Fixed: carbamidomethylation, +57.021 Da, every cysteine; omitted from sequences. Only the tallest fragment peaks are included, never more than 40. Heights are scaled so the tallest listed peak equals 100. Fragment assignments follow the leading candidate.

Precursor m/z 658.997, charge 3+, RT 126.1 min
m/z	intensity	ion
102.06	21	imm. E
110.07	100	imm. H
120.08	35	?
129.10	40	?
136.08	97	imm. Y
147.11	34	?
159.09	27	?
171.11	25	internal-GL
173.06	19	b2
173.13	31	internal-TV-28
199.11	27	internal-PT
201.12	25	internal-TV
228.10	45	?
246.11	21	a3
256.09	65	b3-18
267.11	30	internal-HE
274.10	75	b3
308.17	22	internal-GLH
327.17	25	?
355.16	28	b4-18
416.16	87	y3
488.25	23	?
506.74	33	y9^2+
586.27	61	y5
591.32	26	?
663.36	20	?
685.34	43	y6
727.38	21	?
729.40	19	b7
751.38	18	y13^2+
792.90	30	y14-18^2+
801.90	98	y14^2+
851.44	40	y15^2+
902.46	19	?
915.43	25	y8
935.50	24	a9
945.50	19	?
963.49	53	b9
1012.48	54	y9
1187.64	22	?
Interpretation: DGTVTVRYAPTEVGLHEM (0.99)
Calculated mass: 1973.9517 Da; Protein: Filamin-B (FLNB, O75369); Observed mass: 1973.969 Da; Residues whose order the peaks leave open: D1-G2, V6-R7, Y8-A9, T11-E12, G14-L15, H16-M18

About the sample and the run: The sample was prepared from Homo sapiens. Recorded for this sample: method: Q Exactive, LC-MS/MS. Peptides were fragmented with HCD.